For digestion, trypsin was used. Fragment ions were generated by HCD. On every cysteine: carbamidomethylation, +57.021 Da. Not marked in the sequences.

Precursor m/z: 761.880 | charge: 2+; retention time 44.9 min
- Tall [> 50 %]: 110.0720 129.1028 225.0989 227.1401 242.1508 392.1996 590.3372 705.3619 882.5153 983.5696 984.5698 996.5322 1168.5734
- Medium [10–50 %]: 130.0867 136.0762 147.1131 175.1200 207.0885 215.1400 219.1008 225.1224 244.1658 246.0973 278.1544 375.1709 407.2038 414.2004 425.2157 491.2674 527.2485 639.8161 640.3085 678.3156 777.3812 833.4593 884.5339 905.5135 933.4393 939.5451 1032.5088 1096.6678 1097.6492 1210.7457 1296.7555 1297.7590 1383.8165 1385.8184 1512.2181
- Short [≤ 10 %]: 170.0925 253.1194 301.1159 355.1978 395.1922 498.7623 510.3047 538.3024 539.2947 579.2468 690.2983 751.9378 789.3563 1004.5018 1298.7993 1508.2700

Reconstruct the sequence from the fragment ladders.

Precursor record: m/z 761.880 | charge 2+ | neutral mass 1521.745 Da.

Reading the y ions from the C-terminus, with water plus a proton (19.018) as the start:
y1 147.1131: +128.0953 = K
y2 278.1544: +131.0413 = M
y3 392.1996: +114.0452 = N
y4 491.2674: +99.0678 = V
y5 590.3372: +99.0698 = V
y6 705.3619: +115.0247 = D
y7 833.4593: +128.0974 = K
y8 996.5322: +163.0729 = Y
y10 1168.5734: +172.0412 = perhaps D + G (order unknown)
Interval from the last y ion to the full peptide (MH+): 354.18 = a stretch that the mass alone does not identify

Series: b; read from: N-terminus; start: a proton (1.007):
b 227.1401: +226.1328 = a stretch that the mass alone does not identify
b 355.1978: +128.0577 = Q
b 527.2485: +172.0507 = perhaps D + G (order unknown)
b 933.4393: +406.1908 = a stretch that the mass alone does not identify
b 1032.5088: +99.0695 = V

The steps fix (226.1328 Da)Q(172.0507 Da)YKDVVNMK, where a mass stands for residues that they leave open.

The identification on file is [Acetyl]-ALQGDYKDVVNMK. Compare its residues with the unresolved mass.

[Acetyl]-AL weighs 226.132, for the gap of 226.1328.
GD weighs 172.048, for the gap of 172.0507.
Whole peptide: calculated 1521.750 Da, measured 1521.745.

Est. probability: 0.90
Assigned peaks:
  129.1028 y1-H2O
  130.0867 y1-NH3
  136.0762 imm(Y)
  147.1131 y1
  227.1401 b2
  242.1508 int(LQ)
  278.1544 y2
  301.1159 int(QGD)
  355.1978 b3
  375.1709 y3-NH3
  392.1996 y3
  395.1922 b4-NH3
  414.2004 int(LQGD)
  491.2674 y4
  498.7623 y8^2
  527.2485 b5
  590.3372 y5
  639.8161 y11-H2O^2
  640.3085 y11-NH3^2
  705.3619 y6
  833.4593 y7
  933.4393 b8
  996.5322 y8
  1032.5088 b9
  1168.5734 y10